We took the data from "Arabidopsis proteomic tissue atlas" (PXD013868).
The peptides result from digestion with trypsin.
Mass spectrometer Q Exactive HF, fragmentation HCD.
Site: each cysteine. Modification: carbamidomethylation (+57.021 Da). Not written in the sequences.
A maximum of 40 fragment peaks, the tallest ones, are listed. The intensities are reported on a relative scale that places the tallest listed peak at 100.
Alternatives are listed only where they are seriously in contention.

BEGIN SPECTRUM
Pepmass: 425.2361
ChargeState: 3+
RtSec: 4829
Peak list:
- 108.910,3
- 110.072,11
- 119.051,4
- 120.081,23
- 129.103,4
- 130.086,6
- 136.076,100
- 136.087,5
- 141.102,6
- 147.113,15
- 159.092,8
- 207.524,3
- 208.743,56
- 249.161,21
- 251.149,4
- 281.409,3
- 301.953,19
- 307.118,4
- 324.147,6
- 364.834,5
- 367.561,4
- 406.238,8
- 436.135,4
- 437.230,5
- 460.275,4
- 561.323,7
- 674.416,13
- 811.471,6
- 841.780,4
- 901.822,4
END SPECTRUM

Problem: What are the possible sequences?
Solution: YLWHLTELAK 0.99

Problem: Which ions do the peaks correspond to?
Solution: 110.07: immonium H, 129.10: y1-18, 130.09: y1-17, 136.08: immonium Y, 147.11: y1, 159.09: immonium W, 249.16: a2, 251.15: int. HL, 324.15: int. WH, 406.24: y7^2, 437.23: int. LWH, 460.28: y4, 561.32: y5, 674.42: y6, 811.47: y7